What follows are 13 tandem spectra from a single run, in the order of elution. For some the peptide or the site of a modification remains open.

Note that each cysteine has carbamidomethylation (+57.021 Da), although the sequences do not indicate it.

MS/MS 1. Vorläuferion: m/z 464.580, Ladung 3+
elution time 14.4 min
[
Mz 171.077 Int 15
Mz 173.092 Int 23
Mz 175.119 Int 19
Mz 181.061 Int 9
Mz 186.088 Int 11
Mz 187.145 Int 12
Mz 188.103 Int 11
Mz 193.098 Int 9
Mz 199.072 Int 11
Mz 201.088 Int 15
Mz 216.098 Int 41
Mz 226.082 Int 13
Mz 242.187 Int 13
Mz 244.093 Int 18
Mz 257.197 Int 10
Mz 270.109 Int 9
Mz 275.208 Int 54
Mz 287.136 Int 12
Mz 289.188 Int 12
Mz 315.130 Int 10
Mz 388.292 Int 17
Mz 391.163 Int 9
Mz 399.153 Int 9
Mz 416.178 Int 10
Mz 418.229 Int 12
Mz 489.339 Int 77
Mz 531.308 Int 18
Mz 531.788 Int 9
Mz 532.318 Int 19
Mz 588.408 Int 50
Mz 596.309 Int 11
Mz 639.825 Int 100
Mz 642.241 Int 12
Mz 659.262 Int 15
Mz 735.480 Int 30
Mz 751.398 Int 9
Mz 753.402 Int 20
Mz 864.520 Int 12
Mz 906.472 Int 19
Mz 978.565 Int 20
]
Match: ISERPSEYLAAR 90%
Modifications: none
Cleavages seen: 5 of 11
Labelled peaks:
* 639.825 = y_11^2
* 175.119 = y_1
* 906.472 = y_8
* 596.309 = y_10^2
* 531.788 = y_9^2

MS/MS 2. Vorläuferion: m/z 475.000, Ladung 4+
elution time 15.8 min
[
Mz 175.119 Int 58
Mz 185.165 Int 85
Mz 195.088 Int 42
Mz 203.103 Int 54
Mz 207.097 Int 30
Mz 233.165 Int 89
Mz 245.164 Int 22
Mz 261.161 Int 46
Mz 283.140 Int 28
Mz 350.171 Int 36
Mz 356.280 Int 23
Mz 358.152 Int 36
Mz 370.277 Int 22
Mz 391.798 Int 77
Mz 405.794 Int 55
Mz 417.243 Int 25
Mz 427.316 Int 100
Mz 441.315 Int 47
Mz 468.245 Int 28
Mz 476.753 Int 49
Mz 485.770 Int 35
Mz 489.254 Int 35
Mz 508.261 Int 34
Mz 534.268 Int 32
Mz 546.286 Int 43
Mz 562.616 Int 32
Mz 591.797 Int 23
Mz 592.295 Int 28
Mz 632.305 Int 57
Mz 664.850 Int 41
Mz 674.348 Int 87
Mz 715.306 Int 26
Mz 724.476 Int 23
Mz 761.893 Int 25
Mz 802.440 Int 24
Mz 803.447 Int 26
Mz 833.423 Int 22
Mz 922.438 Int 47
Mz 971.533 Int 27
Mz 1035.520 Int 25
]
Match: IVYGHLDEPAKQEIER 90%
Modifications: none
Cleavages seen: 6 of 15
Labelled peaks:
* 674.348 = y_5
* 185.165 = a_2
* 175.119 = y_1
* 546.286 = y_4
* 358.152 = internal YGH
* 485.770 = y_8^2
* 417.243 = y_3
* 802.440 = y_6

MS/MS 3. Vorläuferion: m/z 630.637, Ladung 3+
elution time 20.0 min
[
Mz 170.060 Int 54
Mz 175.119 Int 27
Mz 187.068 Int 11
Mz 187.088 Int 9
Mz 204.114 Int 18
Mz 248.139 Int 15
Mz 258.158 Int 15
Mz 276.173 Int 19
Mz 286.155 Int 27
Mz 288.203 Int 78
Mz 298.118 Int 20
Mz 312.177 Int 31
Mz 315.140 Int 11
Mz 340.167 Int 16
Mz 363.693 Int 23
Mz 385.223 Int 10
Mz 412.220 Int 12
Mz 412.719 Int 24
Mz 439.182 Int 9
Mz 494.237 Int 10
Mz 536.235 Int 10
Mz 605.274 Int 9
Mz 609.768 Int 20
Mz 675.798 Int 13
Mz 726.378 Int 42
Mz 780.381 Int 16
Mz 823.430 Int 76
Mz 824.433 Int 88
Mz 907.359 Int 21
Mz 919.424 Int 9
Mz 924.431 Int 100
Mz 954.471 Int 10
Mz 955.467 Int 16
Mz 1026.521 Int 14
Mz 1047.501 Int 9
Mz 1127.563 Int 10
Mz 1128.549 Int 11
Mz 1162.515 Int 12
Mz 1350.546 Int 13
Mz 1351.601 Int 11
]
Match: WQQPSHTAMPPPEDLR 90%
Modifications: none
Cleavages seen: 5 of 15
Labelled peaks:
* 288.203 = y_2
* 823.430 = y_7
* 726.378 = y_6
* 175.119 = y_1
* 363.693 = y_6^2
* 298.118 = b_2-NH3
* 412.220 = y_7^2
* 385.223 = y_3-H2O
* 494.237 = internal PSHTA
* 954.471 = y_8
* 536.235 = internal PPPED
* 439.182 = internal PPED

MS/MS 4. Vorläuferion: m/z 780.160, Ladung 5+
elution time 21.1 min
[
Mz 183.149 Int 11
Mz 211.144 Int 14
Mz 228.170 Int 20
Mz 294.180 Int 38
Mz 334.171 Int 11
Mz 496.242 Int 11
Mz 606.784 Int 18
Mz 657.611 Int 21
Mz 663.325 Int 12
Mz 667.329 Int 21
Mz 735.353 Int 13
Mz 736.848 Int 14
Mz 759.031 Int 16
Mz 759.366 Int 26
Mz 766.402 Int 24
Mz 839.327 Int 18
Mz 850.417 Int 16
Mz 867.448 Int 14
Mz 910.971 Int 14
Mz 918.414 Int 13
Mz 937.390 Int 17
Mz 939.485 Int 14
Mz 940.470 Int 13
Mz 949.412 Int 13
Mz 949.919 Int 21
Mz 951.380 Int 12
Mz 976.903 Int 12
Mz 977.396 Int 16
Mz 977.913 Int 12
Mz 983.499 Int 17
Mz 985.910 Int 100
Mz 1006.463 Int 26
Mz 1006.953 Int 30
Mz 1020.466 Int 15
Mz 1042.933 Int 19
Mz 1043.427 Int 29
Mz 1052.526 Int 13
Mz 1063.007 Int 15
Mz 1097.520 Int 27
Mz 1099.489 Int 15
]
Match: VKPGRCPVVTGQCLM(+15.99)LNPPNHCETDHQCVSDFK 85%
Modifications: oxidation on M15
Cleavages seen: 8 of 32
Labelled peaks:
* 985.910 = y_16^2
* 294.180 = y_2
* 1043.427 = y_17^2 13C
* 657.611 = y_16^3
* 228.170 = b_2
* 1042.933 = y_17^2
* 937.390 = y_15^2
* 977.396 = y_16-NH3^2
* 850.417 = b_15^2
* 1099.489 = y_18^2
* 1020.466 = y_8
* 211.144 = b_2-NH3
* 1052.526 = b_19-NH3^2
* 976.903 = y_16-H2O^2
* 496.242 = y_4

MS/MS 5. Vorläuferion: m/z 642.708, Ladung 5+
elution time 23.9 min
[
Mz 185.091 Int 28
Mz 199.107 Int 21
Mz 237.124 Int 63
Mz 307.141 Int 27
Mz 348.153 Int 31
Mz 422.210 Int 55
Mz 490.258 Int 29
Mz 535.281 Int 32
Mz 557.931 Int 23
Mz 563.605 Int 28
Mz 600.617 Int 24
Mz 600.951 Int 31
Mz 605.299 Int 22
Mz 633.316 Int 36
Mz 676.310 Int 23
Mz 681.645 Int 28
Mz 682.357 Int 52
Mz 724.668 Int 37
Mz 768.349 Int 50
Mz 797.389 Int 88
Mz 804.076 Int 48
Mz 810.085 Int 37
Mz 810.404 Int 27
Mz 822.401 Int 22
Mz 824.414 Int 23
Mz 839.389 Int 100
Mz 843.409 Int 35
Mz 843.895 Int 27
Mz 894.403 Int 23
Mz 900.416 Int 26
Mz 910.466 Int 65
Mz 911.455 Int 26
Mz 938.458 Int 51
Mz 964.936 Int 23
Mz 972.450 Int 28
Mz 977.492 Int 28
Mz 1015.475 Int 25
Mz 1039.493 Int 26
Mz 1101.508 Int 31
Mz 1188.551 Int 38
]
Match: AASVSKRPDRGEEQCQENQELDFISGMK 90%
Modifications: only the fixed ones
Cleavages seen: 10 of 27
Labelled peaks:
* 797.389 = y_7
* 910.466 = y_8
* 422.210 = y_4
* 682.357 = y_6
* 535.281 = y_5
* 600.951 = b_16^3 13C
* 681.645 = b_18^3
* 1039.493 = y_9
* 900.416 = b_16^2
* 600.617 = b_16^3
* 557.931 = b_15^3
* 964.936 = b_17^2

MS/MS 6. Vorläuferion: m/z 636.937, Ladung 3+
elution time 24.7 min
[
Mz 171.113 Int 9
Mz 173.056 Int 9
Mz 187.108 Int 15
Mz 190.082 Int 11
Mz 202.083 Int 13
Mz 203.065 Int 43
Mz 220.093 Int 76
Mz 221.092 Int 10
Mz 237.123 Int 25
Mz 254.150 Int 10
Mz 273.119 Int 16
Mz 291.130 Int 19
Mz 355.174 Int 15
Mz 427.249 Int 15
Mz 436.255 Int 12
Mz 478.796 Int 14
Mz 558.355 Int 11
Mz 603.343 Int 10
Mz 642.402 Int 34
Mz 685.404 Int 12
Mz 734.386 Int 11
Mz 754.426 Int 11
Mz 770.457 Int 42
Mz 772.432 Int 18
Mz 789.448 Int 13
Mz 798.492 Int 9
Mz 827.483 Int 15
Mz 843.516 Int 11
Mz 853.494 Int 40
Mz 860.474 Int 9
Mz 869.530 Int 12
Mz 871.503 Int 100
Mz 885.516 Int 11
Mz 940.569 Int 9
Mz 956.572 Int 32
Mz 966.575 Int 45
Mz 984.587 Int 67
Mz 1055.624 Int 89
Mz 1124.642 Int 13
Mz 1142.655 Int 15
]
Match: TYSNECM(+15.99)LCMLTQNK 55%
Labelled peaks:
* 237.123 = a_2
* 734.386 = y_6
* 603.343 = y_5

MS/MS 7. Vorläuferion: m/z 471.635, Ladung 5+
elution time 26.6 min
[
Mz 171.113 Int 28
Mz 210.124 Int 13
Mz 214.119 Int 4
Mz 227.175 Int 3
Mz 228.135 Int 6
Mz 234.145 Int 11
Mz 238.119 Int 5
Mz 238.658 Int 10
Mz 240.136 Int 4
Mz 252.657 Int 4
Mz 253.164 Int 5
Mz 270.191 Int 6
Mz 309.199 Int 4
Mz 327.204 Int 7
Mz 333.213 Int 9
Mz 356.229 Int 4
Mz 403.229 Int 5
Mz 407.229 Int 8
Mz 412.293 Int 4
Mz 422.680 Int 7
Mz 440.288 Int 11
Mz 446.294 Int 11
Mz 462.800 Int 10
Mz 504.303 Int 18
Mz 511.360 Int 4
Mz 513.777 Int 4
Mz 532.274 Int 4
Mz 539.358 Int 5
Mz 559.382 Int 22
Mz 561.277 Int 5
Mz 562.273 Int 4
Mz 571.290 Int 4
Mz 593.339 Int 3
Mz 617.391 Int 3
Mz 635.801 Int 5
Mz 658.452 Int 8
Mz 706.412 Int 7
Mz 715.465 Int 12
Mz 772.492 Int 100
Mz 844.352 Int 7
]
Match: IRPHIFFDDHM(+15.99)FHIEGAQK 90%
Modifications: oxidation on M11
Cleavages seen: 7 of 18
Labelled peaks:
* 504.303 = b_4
* 270.191 = b_2
* 403.229 = y_4
* 253.164 = b_2-NH3
* 532.274 = y_5
* 309.199 = b_5^2
* 513.777 = b_8^2
* 571.290 = b_9^2
* 252.657 = b_4^2
* 617.391 = b_5

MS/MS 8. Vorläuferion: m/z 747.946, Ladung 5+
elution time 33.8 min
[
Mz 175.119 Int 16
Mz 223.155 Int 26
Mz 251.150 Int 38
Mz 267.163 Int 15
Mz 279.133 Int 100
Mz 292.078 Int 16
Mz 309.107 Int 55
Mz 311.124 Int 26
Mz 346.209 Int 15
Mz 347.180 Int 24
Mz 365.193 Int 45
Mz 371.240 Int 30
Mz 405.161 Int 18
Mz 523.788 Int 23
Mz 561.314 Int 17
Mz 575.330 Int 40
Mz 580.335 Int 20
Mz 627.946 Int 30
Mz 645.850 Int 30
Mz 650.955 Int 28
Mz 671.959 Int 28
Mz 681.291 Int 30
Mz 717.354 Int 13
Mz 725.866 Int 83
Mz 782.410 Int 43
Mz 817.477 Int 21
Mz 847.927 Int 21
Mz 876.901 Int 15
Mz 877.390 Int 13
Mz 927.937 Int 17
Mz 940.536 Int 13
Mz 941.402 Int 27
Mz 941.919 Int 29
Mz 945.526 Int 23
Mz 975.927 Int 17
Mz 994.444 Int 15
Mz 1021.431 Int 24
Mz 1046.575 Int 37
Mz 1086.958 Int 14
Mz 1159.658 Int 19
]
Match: HLNPVCGTDHRTYSNECMLCMLTQNKGFPVR 99%
Modifications: only the fixed ones
Cleavages seen: 17 of 30
Labelled peaks:
* 725.866 = y_12^2
* 365.193 = b_3
* 782.410 = y_13^2
* 575.330 = y_5
* 251.150 = b_2
* 1046.575 = y_9
* 681.291 = b_17^3
* 627.946 = b_16^3
* 645.850 = y_11^2
* 371.240 = y_3
* 223.155 = a_2
* 1021.431 = b_17^2
* 347.180 = b_3-H2O
* 523.788 = y_9^2
* 945.526 = y_8
* 847.927 = y_14^2
* 817.477 = y_7
* 580.335 = y_10^2
* 1159.658 = y_10
* 405.161 = internal CML
* 927.937 = y_15^2
* 561.314 = b_5
* 292.078 = internal CM
* 175.119 = y_1
* 994.444 = b_9
* 876.901 = b_15^2
* 1086.958 = b_18^2
* 717.354 = y_12-NH3^2

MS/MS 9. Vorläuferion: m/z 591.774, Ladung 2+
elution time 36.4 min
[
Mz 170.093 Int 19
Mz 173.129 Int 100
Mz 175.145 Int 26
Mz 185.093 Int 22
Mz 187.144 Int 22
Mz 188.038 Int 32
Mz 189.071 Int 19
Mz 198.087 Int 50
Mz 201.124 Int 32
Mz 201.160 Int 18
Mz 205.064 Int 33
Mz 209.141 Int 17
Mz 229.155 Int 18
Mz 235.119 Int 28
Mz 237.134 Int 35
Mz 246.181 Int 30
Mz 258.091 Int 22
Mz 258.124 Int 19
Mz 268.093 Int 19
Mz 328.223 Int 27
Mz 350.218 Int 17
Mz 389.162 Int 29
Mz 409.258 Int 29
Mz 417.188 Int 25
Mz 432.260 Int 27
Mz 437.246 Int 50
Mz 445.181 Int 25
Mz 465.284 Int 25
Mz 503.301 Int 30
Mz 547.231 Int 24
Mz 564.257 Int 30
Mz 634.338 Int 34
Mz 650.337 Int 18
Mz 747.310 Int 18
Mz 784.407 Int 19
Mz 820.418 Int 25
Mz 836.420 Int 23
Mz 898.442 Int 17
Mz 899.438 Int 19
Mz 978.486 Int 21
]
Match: GM(+15.99)SAWMAWVK 98%
Modifications: oxidation on M2
Cleavages seen: 6 of 9
Labelled peaks:
* 634.338 = y_5
* 205.064 = b_2
* 503.301 = y_4
* 246.181 = y_2
* 432.260 = y_3
* 820.418 = y_6
* 978.486 = y_8
* 229.155 = y_2-NH3

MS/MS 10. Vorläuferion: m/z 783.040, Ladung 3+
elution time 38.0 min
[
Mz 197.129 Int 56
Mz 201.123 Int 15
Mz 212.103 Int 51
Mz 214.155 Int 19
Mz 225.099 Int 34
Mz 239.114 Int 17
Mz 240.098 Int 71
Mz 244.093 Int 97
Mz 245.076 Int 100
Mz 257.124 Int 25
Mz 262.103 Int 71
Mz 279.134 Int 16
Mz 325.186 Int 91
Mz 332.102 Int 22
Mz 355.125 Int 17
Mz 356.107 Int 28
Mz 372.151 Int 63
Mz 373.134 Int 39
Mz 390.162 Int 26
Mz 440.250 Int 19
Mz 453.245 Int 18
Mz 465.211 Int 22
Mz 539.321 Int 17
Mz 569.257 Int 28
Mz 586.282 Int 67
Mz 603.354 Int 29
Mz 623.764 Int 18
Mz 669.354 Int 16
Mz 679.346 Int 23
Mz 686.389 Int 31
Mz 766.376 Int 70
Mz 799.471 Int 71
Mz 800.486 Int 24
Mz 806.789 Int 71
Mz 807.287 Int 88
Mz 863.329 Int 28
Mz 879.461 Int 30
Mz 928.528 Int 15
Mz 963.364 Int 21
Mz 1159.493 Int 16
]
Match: GVCGNSCVEPVKDVFLPVQQD 90%
Modifications: only the fixed ones
Cleavages seen: 5 of 20
Labelled peaks:
* 245.076 = y_2-NH3
* 244.093 = y_2-H2O
* 325.186 = internal PVQ
* 262.103 = y_2
* 586.282 = y_5
* 372.151 = y_3-H2O
* 373.134 = y_3-NH3
* 686.389 = internal PVKDVF
* 569.257 = y_5-NH3
* 390.162 = y_3
* 332.102 = internal CGN
* 963.364 = b_9
* 440.250 = internal PVKD
* 453.245 = internal PVQQ
* 539.321 = internal PVKDV
* 1159.493 = b_11
Likely co-fragmented peptide: SHSENICHEDCQDLLSPNLLSTISCAK/4 at m/z 782.86, with b_2 225.099, y_4 465.211, y_6 679.346, y_7 766.376, y_8 879.461

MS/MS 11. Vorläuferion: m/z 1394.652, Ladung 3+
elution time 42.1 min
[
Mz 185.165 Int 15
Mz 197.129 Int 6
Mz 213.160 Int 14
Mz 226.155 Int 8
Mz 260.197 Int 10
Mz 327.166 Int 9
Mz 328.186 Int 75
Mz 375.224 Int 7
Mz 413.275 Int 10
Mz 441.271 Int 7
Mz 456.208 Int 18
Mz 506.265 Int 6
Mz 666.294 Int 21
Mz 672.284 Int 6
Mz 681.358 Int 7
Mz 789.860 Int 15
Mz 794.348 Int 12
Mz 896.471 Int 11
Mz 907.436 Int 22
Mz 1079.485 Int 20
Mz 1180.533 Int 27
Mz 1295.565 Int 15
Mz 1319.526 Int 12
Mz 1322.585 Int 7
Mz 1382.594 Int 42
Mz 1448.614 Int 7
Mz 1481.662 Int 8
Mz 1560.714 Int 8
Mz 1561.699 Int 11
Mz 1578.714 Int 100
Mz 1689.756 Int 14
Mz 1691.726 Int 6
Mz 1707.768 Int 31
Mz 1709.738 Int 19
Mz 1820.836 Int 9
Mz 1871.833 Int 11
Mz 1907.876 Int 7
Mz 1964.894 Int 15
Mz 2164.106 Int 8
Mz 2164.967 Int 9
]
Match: VLDLPTQEPKPGSTCYTSGWGSIEPVSDTGDLQCMDLK 99%
Modifications: only the fixed ones
Cleavages seen: 20 of 37
Labelled peaks:
* 1578.714 = y_14
* 328.186 = b_3
* 1382.594 = y_12
* 1707.768 = y_15
* 1180.533 = y_10
* 907.436 = y_7
* 666.294 = y_5
* 1079.485 = y_9
* 456.208 = internal PTQE
* 789.860 = y_14^2
* 1295.565 = y_11
* 185.165 = a_2
* 1964.894 = y_18
* 213.160 = b_2
* 1689.756 = y_15-H2O
* 794.348 = y_6
* 896.471 = b_8
* 1561.699 = y_14-NH3
* 260.197 = y_2
* 413.275 = a_4
* 1820.836 = y_16
* 327.166 = internal PTQ
* 226.155 = internal PK
* 1481.662 = y_13
* 1560.714 = y_14-H2O
* 1907.876 = y_17
* 441.271 = b_4
* 681.358 = internal PTQEPK
* 375.224 = y_3
* 506.265 = y_4
* 197.129 = internal PV

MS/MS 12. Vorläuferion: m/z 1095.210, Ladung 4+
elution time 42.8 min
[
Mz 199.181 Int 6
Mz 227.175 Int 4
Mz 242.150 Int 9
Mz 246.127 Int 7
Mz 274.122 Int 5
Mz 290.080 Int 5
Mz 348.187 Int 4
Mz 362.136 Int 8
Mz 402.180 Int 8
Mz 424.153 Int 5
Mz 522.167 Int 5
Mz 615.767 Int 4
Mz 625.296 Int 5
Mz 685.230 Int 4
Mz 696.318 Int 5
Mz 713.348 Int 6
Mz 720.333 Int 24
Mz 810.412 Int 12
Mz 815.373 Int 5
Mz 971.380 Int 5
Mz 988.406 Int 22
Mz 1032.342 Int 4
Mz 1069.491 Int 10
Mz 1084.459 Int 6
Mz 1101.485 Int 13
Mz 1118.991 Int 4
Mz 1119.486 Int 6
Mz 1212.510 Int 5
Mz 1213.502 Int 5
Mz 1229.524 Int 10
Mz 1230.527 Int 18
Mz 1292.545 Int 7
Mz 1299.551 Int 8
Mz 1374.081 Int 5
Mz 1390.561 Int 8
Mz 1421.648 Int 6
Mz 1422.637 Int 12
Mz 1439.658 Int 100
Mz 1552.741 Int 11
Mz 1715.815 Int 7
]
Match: ILQDNECDIECLQYSEMCTMEYIPLCGSDGKNYSNK 90%
Modifications: only the fixed ones
Cleavages seen: 17 of 35
Labelled peaks:
* 1439.658 = y_13
* 720.333 = y_13^2
* 988.406 = b_8
* 1230.527 = b_10
* 1101.485 = b_9
* 1422.637 = y_13-NH3
* 810.412 = y_7
* 1552.741 = y_14
* 1229.524 = y_11
* 1069.491 = y_10
* 242.150 = internal LQ
* 1390.561 = b_11
* 402.180 = internal CLQ
* 362.136 = internal TME
* 246.127 = internal CL-CO
* 1292.545 = y_22^2
* 1715.815 = y_15
* 713.348 = b_6
* 1119.486 = y_19^2 13C
* 1421.648 = y_13-H2O
* 199.181 = a_2
* 1084.459 = b_9-NH3
* 424.153 = internal MEY
* 290.080 = internal EC
* 522.167 = internal EMCT
* 1374.081 = y_23^2
* 696.318 = b_6-NH3
* 625.296 = y_5
* 274.122 = internal CL
* 1213.502 = b_10-NH3
* 1212.510 = b_10-H2O
* 971.380 = b_8-NH3
* 348.187 = y_3
* 227.175 = b_2
* 1118.991 = y_19^2

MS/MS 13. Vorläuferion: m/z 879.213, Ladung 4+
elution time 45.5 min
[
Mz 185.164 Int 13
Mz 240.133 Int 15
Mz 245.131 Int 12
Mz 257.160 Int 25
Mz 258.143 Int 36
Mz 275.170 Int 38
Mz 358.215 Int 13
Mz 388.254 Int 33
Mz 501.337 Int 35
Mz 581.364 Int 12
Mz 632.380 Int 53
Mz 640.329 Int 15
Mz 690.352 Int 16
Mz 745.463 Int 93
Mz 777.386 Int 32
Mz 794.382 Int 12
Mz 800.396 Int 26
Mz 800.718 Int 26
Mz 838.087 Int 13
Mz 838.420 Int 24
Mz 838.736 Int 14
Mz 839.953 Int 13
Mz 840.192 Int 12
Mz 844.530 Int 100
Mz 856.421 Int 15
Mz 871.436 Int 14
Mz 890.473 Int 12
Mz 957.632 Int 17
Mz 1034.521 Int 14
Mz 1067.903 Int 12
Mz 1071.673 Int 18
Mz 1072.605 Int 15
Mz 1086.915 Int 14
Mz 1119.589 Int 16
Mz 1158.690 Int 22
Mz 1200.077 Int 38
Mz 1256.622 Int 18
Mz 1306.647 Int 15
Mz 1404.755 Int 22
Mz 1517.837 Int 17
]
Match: GTPGPSTSLKENQQLDSQKLDMSNIVLMLIQK 90%
Modifications: none
Cleavages seen: 11 of 31
Labelled peaks:
* 844.530 = y_7
* 745.463 = y_6
* 632.380 = y_5
* 275.170 = y_2
* 258.143 = y_2-NH3
* 501.337 = y_4
* 388.254 = y_3
* 257.160 = y_2-H2O
* 1404.755 = y_12
* 1158.690 = y_10
* 1517.837 = y_13
* 1086.915 = y_29^3
* 358.215 = internal LML
* 1067.903 = y_28^3
* 245.131 = internal LM

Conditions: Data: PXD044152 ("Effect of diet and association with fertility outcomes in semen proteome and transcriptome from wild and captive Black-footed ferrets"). The sample comes from Mustela nigripes. Semen from wild and captive black-footed ferrets kept on different diets (wild prairie dog diet, control horsemeat diet, vitamin E supplemented diet, carcass diet) was profiled by proteomics and transcriptomics to explore links between diet, captivity and fertility. For proteomics, semen from animals of the same diet group was pooled because protein amounts were small. Conditions of this sample: material: semen (pooled by diet group); method: C18 nanoLC 60 min, Orbitrap Exploris 480, data-dependent acquisition. Cleaved with trypsin.